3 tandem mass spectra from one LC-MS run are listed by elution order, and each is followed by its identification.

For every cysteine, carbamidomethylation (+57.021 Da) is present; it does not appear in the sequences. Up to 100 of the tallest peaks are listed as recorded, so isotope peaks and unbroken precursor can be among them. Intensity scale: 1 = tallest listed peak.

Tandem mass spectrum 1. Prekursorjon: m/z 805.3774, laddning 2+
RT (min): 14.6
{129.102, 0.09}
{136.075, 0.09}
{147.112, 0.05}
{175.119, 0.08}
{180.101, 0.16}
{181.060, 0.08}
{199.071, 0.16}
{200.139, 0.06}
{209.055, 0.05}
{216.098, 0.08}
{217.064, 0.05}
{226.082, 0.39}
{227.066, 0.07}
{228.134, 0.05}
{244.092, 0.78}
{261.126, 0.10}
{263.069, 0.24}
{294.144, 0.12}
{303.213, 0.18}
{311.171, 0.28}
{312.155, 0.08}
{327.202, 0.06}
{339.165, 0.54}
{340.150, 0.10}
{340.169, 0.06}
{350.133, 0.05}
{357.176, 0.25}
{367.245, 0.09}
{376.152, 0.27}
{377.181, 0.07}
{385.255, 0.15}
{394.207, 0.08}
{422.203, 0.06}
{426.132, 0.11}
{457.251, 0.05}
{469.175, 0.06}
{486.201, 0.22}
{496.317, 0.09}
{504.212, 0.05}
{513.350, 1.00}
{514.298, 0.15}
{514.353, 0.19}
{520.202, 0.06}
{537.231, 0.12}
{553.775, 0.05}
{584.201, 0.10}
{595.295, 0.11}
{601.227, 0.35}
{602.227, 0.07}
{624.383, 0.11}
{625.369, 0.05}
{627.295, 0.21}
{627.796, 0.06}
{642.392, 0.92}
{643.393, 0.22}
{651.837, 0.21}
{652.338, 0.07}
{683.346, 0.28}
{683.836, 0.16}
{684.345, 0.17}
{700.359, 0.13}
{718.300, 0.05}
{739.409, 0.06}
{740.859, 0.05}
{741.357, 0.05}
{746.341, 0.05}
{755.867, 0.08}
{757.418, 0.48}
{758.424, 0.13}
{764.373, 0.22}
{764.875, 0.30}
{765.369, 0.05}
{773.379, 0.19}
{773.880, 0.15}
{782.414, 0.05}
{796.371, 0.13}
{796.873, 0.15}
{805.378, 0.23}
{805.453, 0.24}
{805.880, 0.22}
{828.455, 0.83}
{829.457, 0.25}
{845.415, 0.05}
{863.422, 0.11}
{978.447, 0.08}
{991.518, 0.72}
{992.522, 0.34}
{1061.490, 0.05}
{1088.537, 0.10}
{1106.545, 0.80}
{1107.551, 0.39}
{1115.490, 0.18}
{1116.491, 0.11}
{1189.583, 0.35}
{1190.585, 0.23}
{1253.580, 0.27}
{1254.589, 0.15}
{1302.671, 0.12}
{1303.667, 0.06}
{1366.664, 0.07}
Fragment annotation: 513.350 is y4+, 642.392 is y5+, 828.455 is y7+, 1106.545 is y9+, 244.092 is b2+, 991.518 is y8+, 339.165 is b3-H2O+, 757.418 is y6+, 226.082 is b2-H2O+, 1107.551 is y9+ isotope, 601.227 is b5-H2O+, 1189.583 is y10-CH4SO+, 992.522 is y8+ isotope, 376.152 is int LM[Oxidation]D, 1253.580 is y10+, 357.176 is b3+, 829.457 is y7+ isotope, 263.069 is int M[Oxidation]D, 1190.585 is y10-CH4SO+ isotope, 805.378 is precursor++, 486.201 is b4-H2O+, 805.880 is precursor++ isotope, 643.393 is y5+ isotope, 651.837 is y11-CH4SO++, 627.295 is y10++, 773.379 is precursor-CH4SO++, 514.353 is y4+ isotope, 303.213 is y2+, 683.836 is y11++, 1254.589 is y10+ isotope, 796.873 is precursor-H2O++ isotope, 773.880 is precursor-CH4SO++ isotope, 796.371 is precursor-H2O++, 758.424 is y6+ isotope, 1302.671 is y11-CH4SO+, 595.295 is y10-CH4SO++, 624.383 is y5-H2O+, 426.132 is int M[Oxidation]DY, 261.126 is int LM[Oxidation], 1088.537 is y9-H2O+, 340.150 is b3-NH3+, 136.075 is immonium Y, 367.245 is int PLR, 129.102 is y1-H2O+, 216.098 is a2+, 602.227 is b5-H2O+ isotope, 652.338 is y11-CH4SO++ isotope, 1366.664 is y11+, 227.066 is b2-NH3+, 200.139 is int NL-CO, 627.796 is y10++ isotope, 1303.667 is y11-CH4SO+ isotope, 340.169 is b3-H2O+ isotope, 739.409 is y6-H2O+, 147.112 is y1+, 740.859 is y12++, 553.775 is y9++, 718.300 is b6-CH4SO+, 504.212 is b4+, 228.134 is int NL, 741.357 is y12++ isotope, 625.369 is y5-NH3+, 350.133 is int DYA
Call: ENLM[Oxidation]DYADEPLRK
P(correct): 99%
Share of listed intensity explained: 77%

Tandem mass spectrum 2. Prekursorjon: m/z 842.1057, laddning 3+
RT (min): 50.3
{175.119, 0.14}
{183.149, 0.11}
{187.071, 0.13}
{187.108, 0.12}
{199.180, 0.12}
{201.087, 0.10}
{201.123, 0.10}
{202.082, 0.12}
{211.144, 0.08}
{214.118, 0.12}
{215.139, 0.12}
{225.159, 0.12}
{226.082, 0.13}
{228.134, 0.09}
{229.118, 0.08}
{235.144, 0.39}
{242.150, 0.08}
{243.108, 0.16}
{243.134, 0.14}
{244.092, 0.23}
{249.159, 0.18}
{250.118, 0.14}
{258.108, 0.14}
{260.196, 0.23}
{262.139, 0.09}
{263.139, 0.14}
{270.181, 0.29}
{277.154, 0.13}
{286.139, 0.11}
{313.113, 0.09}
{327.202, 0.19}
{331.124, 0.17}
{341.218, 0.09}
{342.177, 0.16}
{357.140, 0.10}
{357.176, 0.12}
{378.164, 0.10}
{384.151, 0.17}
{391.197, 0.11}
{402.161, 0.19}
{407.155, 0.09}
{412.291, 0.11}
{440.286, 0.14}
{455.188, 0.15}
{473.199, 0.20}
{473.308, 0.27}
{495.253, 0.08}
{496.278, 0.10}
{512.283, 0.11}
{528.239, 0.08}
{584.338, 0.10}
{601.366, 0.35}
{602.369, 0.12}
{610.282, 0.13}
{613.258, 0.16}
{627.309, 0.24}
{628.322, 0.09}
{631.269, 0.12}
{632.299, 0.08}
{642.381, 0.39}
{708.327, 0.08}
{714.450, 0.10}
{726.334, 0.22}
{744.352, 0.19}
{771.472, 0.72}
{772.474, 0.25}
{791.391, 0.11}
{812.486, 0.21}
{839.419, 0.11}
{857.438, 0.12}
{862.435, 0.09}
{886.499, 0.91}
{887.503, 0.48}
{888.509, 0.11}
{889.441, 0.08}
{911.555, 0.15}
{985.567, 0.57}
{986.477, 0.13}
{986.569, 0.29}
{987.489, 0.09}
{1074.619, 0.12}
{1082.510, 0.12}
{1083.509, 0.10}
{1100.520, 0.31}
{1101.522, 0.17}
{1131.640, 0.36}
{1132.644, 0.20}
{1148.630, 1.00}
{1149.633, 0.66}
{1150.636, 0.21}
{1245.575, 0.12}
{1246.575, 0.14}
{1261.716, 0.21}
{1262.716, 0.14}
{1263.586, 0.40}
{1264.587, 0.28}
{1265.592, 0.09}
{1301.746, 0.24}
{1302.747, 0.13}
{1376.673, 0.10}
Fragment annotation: 1148.630 is y10+, 886.499 is y8+, 771.472 is y7+, 1149.633 is y10+ isotope, 985.567 is y9+, 887.503 is y8+ isotope, 1263.586 is b13+, 235.144 is int YV-CO, 601.366 is y5+, 1100.520 is b12+, 986.569 is y9+ isotope, 1264.587 is b13+ isotope, 473.308 is y4+, 772.474 is y7+ isotope, 260.196 is y2+, 244.092 is int EN, 726.334 is b9-H2O+, 1150.636 is y10+ 2nd isotope, 1261.716 is y11+, 473.199 is b6+, 327.202 is int NVI, 402.161 is b5+, 744.352 is b9+, 249.159 is int YI-CO, 331.124 is b4+, 384.151 is b5-H2O+, 1101.522 is b12+ isotope, 243.108 is int QN, 342.177 is int QNV, 613.258 is b8-H2O+, 455.188 is b6-H2O+, 263.139 is int YV, 1262.716 is y11+ isotope, 243.134 is int LE, 1246.575 is b13-H2O+ isotope, 258.108 is int GEA, 226.082 is int EN-H2O, 187.071 is int GE, 986.477 is b11+, 277.154 is int YI, 214.118 is int NV, 357.176 is int LEN, 857.438 is b10+, 1245.575 is b13-H2O+, 1082.510 is b12-H2O+, 631.269 is b8+, 202.082 is b3+, 215.139 is int TL, 602.369 is y5+ isotope, 888.509 is y8+ 2nd isotope, 391.197 is int NYI, 839.419 is b10-H2O+, 286.139 is int DGI, 1083.509 is b12-H2O+ isotope, 584.338 is y5-NH3+, 714.450 is y6+, 201.087 is int EA, 378.164 is int YVD, 1376.673 is b14+, 1265.592 is b13+ 2nd isotope, 987.489 is b11+ isotope, 313.113 is b4-H2O+, 407.155 is int ENY, 242.150 is int IQ
Call: SGGEAAGTLLENYIYVDGIQNVIK
P(correct): 99%
Share of listed intensity explained: 74%

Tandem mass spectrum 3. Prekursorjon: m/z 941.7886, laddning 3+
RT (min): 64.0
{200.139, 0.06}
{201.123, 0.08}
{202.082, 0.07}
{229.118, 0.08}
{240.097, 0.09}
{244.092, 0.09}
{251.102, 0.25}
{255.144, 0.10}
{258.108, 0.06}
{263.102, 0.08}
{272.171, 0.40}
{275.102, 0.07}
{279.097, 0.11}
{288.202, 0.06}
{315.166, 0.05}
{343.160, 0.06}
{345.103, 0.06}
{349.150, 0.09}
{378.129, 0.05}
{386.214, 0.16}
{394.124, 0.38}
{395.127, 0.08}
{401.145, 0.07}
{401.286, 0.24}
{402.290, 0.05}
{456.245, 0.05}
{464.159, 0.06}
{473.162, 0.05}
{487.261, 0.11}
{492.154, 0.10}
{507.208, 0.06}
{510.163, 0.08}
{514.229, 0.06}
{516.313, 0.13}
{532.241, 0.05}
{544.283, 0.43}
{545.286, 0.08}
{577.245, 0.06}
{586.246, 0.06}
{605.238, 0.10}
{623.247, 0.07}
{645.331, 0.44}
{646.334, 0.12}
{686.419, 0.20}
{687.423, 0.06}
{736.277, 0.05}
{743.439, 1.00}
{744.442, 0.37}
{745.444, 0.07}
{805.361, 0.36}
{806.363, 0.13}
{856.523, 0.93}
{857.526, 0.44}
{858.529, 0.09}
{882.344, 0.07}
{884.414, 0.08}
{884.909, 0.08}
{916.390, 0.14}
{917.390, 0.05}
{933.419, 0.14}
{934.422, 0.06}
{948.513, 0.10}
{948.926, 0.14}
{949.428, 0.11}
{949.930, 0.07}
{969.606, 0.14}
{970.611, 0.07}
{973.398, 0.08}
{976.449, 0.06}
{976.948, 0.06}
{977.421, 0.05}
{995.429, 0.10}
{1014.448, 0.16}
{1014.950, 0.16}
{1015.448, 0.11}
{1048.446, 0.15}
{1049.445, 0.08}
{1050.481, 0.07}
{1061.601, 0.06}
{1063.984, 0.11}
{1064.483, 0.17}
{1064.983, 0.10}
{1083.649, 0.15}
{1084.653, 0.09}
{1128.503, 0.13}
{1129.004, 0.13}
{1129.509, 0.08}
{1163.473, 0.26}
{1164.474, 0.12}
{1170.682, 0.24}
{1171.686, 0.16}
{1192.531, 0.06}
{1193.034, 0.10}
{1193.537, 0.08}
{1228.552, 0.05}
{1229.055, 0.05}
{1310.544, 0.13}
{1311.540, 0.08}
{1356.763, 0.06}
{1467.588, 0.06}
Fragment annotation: 743.439 is y7+, 856.523 is y8+, 857.526 is y8+ isotope, 744.442 is y7+ isotope, 401.286 is y3+, 1170.682 is y11+, 686.419 is y6+, 1171.686 is y11+ isotope, 1083.649 is y10+, 969.606 is y9+, 516.313 is y4+, 605.238 is b5-H2O+, 995.429 is b8+, 492.154 is b4-H2O+, 858.529 is y8+ 2nd isotope, 1084.653 is y10+ isotope, 510.163 is b4+, 623.247 is b5+, 970.611 is y9+ isotope, 275.102 is b2-H2O+, 882.344 is b7+, 745.444 is y7+ 2nd isotope, 345.103 is int GGDD, 343.160 is int LGGD, 687.423 is y6+ isotope, 288.202 is y2+, 1356.763 is y12+, 1467.588 is b13+, 736.277 is b6-H2O+, 315.166 is int SNI, 977.421 is b8-H2O+, 402.290 is y3+ isotope
Call: EYGCIMQLGGDDQWSNILGGIDLIR
P(correct): 99%
Share of listed intensity explained: 41%

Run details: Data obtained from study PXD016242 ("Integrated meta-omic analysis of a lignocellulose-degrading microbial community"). Recorded for this sample: organism: SEM1b microbial consortium (Ruminiclostridium thermocellum, Coprothermobacter proteolyticus, Methanothermobacter thermautotrophicus and others); material: cells from culture; medium: spruce cellulose medium; time: 18 h. Proteolysis: trypsin. How were the spectra acquired? On Q Exactive, using HCD.